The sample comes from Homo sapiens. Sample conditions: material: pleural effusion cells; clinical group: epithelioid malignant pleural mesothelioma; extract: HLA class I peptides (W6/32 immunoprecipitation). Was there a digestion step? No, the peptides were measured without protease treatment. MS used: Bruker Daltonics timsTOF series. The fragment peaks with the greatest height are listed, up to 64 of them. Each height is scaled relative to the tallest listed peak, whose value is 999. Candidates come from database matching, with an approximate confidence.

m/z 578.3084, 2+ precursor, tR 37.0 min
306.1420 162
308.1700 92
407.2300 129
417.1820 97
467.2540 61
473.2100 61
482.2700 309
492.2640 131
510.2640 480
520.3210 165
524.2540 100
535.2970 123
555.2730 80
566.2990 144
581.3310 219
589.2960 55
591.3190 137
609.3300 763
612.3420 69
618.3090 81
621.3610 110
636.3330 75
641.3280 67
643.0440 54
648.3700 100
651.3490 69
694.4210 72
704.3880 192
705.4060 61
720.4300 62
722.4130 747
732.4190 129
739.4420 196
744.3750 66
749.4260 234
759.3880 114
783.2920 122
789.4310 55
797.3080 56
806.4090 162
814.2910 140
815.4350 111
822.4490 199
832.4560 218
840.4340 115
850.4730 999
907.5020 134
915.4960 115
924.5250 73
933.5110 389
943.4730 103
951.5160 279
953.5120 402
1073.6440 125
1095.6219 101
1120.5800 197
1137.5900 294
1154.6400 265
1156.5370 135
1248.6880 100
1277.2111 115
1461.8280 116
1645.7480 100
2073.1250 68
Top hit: TTIGHVLQTW
Certainty: near certain
Modified residues: none
Calculated monoisotopic mass: 1154.6084 Da
Share of listed intensity explained: 50%
Cleavages seen: 7 of 9
Source protein: Phospholipid scramblase 3 (PLSCR3, Q9NRY6)
Residues: 178-187
Species: Homo sapiens
Peak assignments:
y2	306.1420
internal IGH	308.1700
internal IGHV	407.2300
b9-H2O²⁺	467.2540
a5	482.2700
b5	510.2640
a6	581.3310
b6-H2O	591.3190
b6	609.3300
a7	694.4210
b7	722.4130
b8-H2O	832.4560
y7	840.4340
b8	850.4730
b9-H2O	933.5110
b9	951.5160
y8	953.5120